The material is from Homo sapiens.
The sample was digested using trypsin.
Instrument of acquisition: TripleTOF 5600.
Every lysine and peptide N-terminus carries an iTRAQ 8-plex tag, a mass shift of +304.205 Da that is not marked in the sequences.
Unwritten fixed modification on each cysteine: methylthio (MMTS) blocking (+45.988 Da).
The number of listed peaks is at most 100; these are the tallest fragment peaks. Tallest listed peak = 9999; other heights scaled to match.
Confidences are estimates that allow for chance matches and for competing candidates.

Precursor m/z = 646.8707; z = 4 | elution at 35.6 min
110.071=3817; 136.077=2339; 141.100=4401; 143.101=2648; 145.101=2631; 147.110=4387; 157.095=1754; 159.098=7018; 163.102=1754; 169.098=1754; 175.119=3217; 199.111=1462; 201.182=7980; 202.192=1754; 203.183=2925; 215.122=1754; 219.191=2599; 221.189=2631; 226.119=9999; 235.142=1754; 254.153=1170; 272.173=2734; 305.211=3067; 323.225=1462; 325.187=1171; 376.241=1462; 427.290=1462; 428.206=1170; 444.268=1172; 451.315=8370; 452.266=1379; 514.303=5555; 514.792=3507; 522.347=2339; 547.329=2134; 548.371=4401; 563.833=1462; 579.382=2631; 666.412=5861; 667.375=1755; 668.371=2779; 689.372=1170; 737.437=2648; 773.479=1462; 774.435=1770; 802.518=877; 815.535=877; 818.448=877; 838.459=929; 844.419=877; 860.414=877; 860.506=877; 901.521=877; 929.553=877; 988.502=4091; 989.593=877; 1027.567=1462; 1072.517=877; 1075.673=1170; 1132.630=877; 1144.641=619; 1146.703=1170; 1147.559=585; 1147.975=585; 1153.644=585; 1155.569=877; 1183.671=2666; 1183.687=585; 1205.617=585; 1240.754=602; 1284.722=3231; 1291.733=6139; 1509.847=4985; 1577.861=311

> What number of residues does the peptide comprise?
Residue count: 21.

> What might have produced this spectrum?
RPLSGPDVGTPQPAGLASGAK
Certainty: very strong
Also possible: n/a

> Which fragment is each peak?
451.315 [y1] | 522.347 [y2] | 579.382 [y3] | 666.412 [y4] | 737.437 [y5] | 1027.567 [b7] | 514.303 [b7++] | 563.833 [b8++] | 1183.671 [b9] | 1284.722 [b10] | 1509.847 [b12] | 226.119 [internal PAG] | 305.211 [tag ion]

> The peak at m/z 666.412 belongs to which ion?
m/z 666.412 = y4; the last 4 residues (SGAK), charge 1+.

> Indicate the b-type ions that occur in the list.
b7, b8, b9, b10 and b12.